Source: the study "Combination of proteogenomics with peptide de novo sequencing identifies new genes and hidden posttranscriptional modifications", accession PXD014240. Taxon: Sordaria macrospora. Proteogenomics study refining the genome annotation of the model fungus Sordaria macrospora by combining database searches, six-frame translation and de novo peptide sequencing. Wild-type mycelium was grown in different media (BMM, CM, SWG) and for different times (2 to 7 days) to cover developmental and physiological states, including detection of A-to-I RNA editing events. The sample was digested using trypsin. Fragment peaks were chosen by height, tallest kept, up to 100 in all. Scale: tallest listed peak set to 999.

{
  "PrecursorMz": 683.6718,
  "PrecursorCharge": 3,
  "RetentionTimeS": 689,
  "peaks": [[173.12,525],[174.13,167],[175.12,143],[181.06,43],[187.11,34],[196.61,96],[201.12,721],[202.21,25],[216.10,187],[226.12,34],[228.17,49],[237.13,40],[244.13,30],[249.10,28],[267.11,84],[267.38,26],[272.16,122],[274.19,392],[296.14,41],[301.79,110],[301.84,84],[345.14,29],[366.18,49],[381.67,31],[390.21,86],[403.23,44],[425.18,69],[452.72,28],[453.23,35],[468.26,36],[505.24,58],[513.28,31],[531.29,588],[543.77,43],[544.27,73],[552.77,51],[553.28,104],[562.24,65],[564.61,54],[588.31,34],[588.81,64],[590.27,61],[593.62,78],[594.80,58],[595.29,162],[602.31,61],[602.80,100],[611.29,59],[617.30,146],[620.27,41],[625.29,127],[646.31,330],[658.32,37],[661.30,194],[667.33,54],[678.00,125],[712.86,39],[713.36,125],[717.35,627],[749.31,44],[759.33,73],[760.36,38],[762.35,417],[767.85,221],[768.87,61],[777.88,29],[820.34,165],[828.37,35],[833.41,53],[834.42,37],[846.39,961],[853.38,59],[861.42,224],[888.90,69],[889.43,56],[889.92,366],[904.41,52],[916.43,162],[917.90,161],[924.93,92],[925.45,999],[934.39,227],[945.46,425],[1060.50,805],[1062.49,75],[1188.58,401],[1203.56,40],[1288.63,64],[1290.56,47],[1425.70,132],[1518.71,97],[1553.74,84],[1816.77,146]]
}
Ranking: {"SLASHEHVKDVEADQEVR": "99%"}
Monoisotopic mass: 2047.9923 Da; Error: +0.6 ppm; Cleavages seen: 15 of 17; Protein match: Protein-serine/threonine kinase (SMACR_01802, A0A8S9A082); Location: 52-69; Organism: Sordaria macrospora; Residues whose order the peaks leave open: S1-L2, S4-H5
Explained peaks: 175.12 y1 | 201.12 b2 | 228.17 int VK | 237.13 int HV | 244.13 int KD | 249.10 int HE-H2O | 267.11 int HE | 272.16 b3 | 274.19 y2 | 296.14 int ASH | 366.18 int EHV | 381.67 b7(2+) | 403.23 y3 | 425.18 int ASHE | 513.28 y4-H2O | 531.29 y4 | 543.77 b10-H2O(2+) | 552.77 b10(2+) | 594.80 y10(2+) | 602.31 b11(2+) | 625.29 b6 | 646.31 y5 | 658.32 b12-NH3(2+) | 678.00 precursor-NH3(3+) | 712.86 y12(2+) | 717.35 y6 | 762.35 b7 | 768.87 y13-NH3(2+) | 828.37 y7-H2O | 846.39 y7 | 861.42 b8 | 889.43 y15(2+) | 916.43 y16-NH3(2+) | 924.93 y16(2+) | 945.46 y8 | 1060.50 y9 | 1188.58 y10 | 1518.71 b14 | 1553.74 y13